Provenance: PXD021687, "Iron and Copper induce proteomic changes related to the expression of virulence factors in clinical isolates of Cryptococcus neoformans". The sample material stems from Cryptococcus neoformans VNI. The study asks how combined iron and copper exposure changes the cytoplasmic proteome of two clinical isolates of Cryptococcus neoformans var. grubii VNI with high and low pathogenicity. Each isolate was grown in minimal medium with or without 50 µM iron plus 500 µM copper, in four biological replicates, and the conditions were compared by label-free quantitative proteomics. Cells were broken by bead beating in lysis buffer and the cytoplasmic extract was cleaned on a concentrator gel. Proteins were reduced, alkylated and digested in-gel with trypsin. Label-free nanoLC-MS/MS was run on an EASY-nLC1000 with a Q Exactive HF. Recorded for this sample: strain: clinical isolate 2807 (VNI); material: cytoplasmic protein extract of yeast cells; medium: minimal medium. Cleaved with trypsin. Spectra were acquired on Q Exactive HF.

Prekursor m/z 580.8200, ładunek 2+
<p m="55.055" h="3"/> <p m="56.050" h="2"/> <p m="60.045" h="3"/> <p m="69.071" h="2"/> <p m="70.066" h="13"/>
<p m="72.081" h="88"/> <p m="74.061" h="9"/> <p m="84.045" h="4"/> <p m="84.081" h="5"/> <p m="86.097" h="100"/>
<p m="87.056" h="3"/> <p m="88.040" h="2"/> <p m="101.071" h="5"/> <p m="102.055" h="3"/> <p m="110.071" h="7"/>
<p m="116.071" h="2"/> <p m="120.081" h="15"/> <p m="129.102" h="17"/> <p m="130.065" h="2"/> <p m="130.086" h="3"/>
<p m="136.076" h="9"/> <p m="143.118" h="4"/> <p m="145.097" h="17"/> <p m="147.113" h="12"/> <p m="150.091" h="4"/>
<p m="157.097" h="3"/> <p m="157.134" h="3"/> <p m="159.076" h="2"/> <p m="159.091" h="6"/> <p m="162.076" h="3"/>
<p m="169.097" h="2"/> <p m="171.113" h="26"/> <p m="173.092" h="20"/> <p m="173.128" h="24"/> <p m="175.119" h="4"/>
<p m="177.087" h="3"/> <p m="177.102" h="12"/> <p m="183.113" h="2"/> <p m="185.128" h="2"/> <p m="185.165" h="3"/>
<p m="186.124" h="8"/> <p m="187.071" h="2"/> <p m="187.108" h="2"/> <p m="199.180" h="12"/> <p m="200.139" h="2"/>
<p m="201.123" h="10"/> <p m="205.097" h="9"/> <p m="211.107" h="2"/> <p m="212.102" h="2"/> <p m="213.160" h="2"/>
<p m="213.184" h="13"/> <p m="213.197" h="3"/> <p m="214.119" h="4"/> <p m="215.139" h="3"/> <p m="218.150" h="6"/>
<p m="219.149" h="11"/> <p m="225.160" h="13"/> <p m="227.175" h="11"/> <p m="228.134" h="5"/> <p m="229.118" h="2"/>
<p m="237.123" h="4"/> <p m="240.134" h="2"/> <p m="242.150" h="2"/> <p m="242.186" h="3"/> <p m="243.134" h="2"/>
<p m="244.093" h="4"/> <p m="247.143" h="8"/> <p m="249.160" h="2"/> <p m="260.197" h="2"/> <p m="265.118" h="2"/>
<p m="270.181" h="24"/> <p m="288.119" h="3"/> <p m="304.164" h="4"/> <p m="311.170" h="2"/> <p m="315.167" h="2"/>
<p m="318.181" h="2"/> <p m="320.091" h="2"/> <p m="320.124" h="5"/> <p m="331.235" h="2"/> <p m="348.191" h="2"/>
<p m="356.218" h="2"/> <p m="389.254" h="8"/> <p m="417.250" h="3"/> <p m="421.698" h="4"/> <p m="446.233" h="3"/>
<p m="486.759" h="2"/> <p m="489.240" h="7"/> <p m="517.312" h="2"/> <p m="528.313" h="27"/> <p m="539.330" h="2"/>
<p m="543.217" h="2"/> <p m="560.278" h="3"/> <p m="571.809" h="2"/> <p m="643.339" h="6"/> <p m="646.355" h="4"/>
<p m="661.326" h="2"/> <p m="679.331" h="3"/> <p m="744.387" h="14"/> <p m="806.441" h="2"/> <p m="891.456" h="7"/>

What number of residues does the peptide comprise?
11 residues long.

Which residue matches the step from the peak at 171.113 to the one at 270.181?
Taking the difference yields 99.068, in agreement with valine (V), residue mass 99.068.

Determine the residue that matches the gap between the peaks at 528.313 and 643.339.
Subtraction gives 115.026, which matches the residue mass of aspartate (D) (115.027).

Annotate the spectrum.
70.066 is imm P, 72.081 is imm V, 74.061 is imm T, 84.081 is imm K-NH3, 86.097 is imm L/I, 87.056 is imm N, 88.040 is imm D, 120.081 is imm F, 129.102 is y1-H2O, 130.086 is y1-NH3, 143.118 is a2, 147.113 is y1, 157.097 is internal-GV, 171.113 is b2, 186.124 is internal-NV-CO, 200.139 is y2-H2O, 201.123 is y2-NH3, 212.102 is internal-PN, 214.119 is internal-NV, 218.150 is y2, 219.149 is internal-VF-CO, 242.186 is a3, 247.143 is internal-VF, 270.181 is b3, 304.164 is internal-GVF, 311.170 is internal-PNV, 348.191 is internal-VFT, 389.254 is a4, 417.250 is b4, 446.233 is y8++, 486.759 is y9-H2O++, 528.313 is y5, 571.809 is precursor-H2O++, 643.339 is y6, 744.387 is y7, 891.456 is y8

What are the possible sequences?
IGVFTDPNVAK 99%

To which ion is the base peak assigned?
What appears at m/z 86.097 is imm L/I, namely the immonium ion of leucine or isoleucine.

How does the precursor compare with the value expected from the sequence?
Calc. m/z 580.8191, error +1.5 ppm.